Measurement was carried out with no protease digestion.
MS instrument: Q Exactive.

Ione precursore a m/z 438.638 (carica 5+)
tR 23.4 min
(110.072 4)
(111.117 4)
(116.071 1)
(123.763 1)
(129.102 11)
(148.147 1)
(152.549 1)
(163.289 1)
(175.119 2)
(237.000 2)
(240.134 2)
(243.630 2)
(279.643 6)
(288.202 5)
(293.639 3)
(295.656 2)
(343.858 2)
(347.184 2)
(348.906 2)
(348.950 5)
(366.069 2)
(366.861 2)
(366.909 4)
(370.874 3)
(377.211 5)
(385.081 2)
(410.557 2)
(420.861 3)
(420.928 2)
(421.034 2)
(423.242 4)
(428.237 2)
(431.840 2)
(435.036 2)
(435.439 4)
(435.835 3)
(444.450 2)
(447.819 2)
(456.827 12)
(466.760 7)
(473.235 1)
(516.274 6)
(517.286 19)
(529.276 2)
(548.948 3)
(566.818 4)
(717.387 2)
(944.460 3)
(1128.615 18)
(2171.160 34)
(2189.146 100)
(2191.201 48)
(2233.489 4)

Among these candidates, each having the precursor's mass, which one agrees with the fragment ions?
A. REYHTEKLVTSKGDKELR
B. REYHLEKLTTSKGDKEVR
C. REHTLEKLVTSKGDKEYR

Option A: REYHTEKLVTSKGDKELR. Matching b and y ions: 11 for A, 2 for B and 1 for C.

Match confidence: almost certain
Ion assignments: imm H at 110.072 | y1 at 175.119 | y2 at 288.202 | b4^2 at 293.639 | y7^2 at 423.242 | prec-H2O^5 at 435.036 | y8^2 at 466.760 | y9^2 at 517.286 | b8^2 at 529.276 | b14^3 at 548.948 | y10^2 at 566.818 | y6 at 717.387 | b7 at 944.460